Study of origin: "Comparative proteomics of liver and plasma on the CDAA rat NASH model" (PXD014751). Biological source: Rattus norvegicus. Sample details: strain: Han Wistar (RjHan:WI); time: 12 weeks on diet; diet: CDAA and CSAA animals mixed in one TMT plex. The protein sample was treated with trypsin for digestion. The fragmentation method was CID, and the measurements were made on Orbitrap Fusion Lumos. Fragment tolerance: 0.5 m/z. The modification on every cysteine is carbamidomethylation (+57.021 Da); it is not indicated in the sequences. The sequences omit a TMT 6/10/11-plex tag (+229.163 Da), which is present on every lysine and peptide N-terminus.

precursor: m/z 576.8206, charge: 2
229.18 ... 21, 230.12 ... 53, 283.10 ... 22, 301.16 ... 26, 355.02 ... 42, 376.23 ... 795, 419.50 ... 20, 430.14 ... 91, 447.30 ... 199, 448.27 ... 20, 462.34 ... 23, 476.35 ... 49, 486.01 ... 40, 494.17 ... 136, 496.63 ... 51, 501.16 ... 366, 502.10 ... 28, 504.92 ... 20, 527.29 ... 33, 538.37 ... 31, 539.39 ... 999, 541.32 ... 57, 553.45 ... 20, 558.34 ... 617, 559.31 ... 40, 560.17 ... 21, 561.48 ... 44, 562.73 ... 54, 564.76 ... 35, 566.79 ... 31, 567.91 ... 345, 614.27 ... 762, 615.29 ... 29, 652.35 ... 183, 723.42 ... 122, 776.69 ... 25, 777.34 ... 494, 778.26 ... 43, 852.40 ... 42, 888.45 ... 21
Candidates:
1. TVALYEDL	fairly confident, 95%
Molecular formula: C50[13C]4H86N9[15N]O17; Calculated mass: 1151.6277 Da; Error: -0.9 ppm; Intensity explained: 71%; Cleavages seen: 4 of 7; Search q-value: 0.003; Neutral mass: 1151.627 Da; Peptide ends: one end was not made by the enzyme; Residues the ladder does not order: T1-V2, E6-L8
Ion assignments:
539.39  y4
376.23  y3
614.27  b4
777.34  b5
501.16  b3
567.91  precursor-H2O 2+
652.35  y5
723.42  y6
430.14  b2
778.26  b5 isotope
615.29  b4 isotope
502.10  b3 isotope
888.45  b6-H2O
229.18  y2-H2O